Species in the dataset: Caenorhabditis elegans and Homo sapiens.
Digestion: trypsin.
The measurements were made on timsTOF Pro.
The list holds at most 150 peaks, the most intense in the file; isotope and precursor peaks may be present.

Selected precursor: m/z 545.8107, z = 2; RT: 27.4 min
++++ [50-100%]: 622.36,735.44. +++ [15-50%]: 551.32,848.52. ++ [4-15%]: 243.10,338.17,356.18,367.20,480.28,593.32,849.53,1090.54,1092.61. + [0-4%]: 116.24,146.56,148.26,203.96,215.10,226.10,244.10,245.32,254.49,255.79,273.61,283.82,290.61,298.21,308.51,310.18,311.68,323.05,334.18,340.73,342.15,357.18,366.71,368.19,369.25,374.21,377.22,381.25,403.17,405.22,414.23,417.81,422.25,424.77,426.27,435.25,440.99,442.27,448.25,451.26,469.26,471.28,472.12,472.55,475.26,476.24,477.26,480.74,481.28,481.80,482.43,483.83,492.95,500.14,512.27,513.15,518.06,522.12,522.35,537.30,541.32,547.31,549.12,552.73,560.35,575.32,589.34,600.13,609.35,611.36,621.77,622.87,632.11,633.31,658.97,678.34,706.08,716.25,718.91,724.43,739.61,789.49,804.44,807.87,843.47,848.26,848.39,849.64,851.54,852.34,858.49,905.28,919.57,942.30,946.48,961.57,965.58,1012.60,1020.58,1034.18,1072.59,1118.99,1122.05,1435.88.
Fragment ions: 310.18: y2 | 367.20: y3 | 480.28: y4 | 551.32: y5 | 622.36: y6 | 311.68: y6++ | 735.44: y7 | 848.52: y8 | 424.77: y8++ | 919.57: y9 | 243.10: b2 | 356.18: b3 | 469.26: b4 | 724.43: b7 | 338.17: b3-H2O | 451.26: b4-H2O | 593.32: b6-H2O | 215.10: a2 | 537.30: parent-NH3++ | 298.21: int ALL | 334.18: int LGY | 369.25: int ALLA | 405.22: int ALGY | 481.28: y4 isotope | 849.53: y8 isotope
Likeliest peptide: (ac)-EALLAALGYK
Confidence: probable, 85%
Close rivals: -
Mods: acetylation on the N-terminus
Chemical formula: C51H83N11O15
Calculated monoisotopic mass: 1089.6070 Da
Precursor mass error: -0.2 ppm
Bond coverage: 8 of 9
Protein's organism: Homo sapiens
Residues whose order the peaks leave open: Y9-K10